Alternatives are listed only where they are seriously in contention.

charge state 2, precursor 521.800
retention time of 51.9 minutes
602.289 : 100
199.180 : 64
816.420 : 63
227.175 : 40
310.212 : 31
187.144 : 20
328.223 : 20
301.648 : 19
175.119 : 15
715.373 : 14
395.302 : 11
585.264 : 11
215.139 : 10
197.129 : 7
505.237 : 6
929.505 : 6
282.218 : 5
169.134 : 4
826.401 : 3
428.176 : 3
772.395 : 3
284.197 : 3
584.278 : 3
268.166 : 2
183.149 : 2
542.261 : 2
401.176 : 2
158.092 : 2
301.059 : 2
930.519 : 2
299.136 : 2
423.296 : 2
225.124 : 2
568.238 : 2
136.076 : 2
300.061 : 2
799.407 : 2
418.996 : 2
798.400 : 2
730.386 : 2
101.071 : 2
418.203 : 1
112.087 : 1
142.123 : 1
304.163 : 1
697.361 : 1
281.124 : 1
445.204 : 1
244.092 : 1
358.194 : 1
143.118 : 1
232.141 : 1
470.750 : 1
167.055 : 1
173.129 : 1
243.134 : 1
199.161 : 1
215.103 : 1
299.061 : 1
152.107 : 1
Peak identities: 112.09 = immonium R-NH3, 158.09 = y_1-NH3, 175.12 = y_1, 187.14 = int LT-CO, 197.13 = int LT-H2O, 199.18 = a_2, 215.14 = int LT, 227.18 = b_2, 244.09 = int NE, 281.12 = int PSN-H2O, 299.14 = int PSN, 301.65 = y_5++, 304.16 = y_2, 310.21 = b_3-H2O, 328.22 = b_3, 358.19 = y_6++, 401.18 = y_3-NH3, 418.20 = y_3, 423.30 = b_4-H2O, 428.18 = int PSNE, 505.24 = y_4, 584.28 = y_5-H2O, 585.26 = y_5-NH3, 602.29 = y_5, 697.36 = y_6-H2O, 715.37 = y_6, 816.42 = y_7, 929.51 = y_8
Leading candidate: LLTLPSNER [near certain]
Modifications: none
Chemical formula: C45H79N13O15
Calculated mass: 1041.5819 Da
Share of listed intensity explained: 86%
Backbone bonds with an ion: 8 of 8
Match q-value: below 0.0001
Residues whose order the peaks leave open: none

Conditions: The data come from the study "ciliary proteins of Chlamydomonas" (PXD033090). The sample originates from Chlamydomonas reinhardtii. Cilia isolated by pH shock deciliation and sucrose gradient; RIPA lysis, acetone precipitation, reduction/alkylation, trypsin digestion in SDC; nano-LC C18 (EASY-nLC1200) on Q Exactive HF-X, DDA top 20 HCD; label-free quantification. Sample details: strain: 21gr (CC-1690, mt+); genotype: wild type; material: cilia. The protease used was trypsin. Tandem mass spectra were obtained by HCD.